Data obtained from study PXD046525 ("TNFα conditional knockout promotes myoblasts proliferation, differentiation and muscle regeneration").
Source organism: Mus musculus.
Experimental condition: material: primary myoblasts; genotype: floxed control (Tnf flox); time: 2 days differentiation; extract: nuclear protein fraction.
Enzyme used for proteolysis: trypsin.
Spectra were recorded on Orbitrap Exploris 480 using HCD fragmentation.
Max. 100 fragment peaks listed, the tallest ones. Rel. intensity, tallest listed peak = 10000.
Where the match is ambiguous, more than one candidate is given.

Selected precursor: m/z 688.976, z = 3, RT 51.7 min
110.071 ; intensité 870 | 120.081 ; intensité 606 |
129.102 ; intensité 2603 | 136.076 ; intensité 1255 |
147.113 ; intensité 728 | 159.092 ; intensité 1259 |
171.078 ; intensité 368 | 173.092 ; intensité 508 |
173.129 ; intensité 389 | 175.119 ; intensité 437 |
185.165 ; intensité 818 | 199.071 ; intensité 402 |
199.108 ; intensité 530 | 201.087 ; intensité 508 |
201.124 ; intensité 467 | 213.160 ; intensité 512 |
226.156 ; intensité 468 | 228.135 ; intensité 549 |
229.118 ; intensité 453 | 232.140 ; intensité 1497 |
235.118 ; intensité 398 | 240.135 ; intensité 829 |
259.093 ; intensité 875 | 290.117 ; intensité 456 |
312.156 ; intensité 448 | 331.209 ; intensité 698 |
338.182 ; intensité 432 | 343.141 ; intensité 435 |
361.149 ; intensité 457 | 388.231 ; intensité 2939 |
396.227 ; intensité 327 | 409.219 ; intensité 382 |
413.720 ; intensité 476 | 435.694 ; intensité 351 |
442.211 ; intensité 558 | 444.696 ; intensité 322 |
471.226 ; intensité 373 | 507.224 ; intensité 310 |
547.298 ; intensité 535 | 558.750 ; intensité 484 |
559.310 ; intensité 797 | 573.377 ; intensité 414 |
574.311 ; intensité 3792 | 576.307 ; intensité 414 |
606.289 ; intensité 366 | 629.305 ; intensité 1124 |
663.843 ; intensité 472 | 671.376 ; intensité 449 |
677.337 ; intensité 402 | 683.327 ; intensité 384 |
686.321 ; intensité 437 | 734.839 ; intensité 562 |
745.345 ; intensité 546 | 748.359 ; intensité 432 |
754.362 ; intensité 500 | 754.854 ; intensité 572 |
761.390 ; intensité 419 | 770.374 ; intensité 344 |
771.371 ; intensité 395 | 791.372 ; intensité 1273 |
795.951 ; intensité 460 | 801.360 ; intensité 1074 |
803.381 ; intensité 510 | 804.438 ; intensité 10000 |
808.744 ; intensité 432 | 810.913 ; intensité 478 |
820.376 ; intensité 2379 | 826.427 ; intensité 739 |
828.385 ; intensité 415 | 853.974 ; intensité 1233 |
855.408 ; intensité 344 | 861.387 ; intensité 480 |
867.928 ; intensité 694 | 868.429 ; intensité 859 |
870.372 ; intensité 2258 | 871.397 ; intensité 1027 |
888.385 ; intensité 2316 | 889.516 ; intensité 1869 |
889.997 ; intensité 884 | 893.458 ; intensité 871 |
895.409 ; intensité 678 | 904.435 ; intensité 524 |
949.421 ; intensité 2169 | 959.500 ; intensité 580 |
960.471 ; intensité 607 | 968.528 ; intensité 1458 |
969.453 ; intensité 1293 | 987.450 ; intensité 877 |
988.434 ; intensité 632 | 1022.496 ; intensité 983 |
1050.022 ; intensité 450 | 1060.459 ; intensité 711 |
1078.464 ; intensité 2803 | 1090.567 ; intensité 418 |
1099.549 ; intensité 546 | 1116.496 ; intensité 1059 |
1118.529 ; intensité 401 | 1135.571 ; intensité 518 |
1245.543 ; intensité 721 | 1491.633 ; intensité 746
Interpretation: SLHGAYGDSVEEMDWGVGR
Confidence: 0.99
Modifications: none
Theoretical neutral mass: 2063.9007 Da
Share of listed intensity explained: 37%
Bonds covered: 14 of 18
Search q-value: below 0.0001
Source protein: Steryl-sulfatase (Sts, P50427)
Location: 311-329
Taxon: Mus musculus
Precursor neutral mass: 2063.906 Da
Order not shown by the fragments: S1-L2, G4-Y6, M13-D14
Labelled peaks:
110.071: imm. H
136.076: imm. Y
159.092: imm. W
173.129: a2
175.119: y1
201.124: b2
232.140: y2
331.209: y3
338.182: b3
388.231: y4
435.694: b9-H2O++
444.696: b9++
558.750: b11++
574.311: y5
629.305: b6
686.321: b7
801.360: b8
820.376: y7
870.372: b9-H2O
888.385: b9
949.421: y8
987.450: b10
1060.459: y9-H2O
1078.464: y9
1116.496: b11
1245.543: b12